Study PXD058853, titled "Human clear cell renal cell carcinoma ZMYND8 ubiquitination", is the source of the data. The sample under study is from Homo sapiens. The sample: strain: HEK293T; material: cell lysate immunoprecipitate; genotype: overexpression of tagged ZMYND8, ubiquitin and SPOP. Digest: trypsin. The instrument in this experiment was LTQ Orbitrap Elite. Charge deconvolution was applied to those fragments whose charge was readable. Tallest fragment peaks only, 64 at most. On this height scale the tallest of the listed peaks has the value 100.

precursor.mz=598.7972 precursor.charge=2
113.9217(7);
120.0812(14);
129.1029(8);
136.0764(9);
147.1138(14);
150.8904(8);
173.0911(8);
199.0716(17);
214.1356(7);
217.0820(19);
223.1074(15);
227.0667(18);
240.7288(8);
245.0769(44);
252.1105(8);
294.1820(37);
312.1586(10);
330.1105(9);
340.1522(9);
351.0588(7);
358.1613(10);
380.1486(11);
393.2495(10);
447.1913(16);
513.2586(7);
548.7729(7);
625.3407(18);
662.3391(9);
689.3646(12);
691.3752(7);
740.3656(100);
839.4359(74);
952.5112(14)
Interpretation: EDIVDTMVFK
Confidence: confident, 99%
Runners-up: none close
Share of listed intensity explained: 71%; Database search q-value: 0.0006; Taxon: Homo sapiens; Observed mass: 1195.580 Da
Fragment matches:
113.9217(7) "none";
120.0812(14) "Imm-F";
129.1029(8) "y1-H2O";
136.0764(9) "none";
147.1138(14) "y1";
150.8904(8) "none";
173.0911(8) "none";
199.0716(17) "none";
214.1356(7) "none";
217.0820(19) "a2";
223.1074(15) "none";
227.0667(18) "b2-H2O";
240.7288(8) "none";
245.0769(44) "b2";
252.1105(8) "none";
294.1820(37) "y2";
312.1586(10) "none";
330.1105(9) "none";
340.1522(9) "b3-H2O";
351.0588(7) "none";
358.1613(10) "b3";
380.1486(11) "none";
393.2495(10) "y3";
447.1913(16) "internal VDTM";
513.2586(7) "none";
548.7729(7) "none";
625.3407(18) "y5";
662.3391(9) "none";
689.3646(12) "none";
691.3752(7) "none";
740.3656(100) "y6";
839.4359(74) "y7";
952.5112(14) "y8"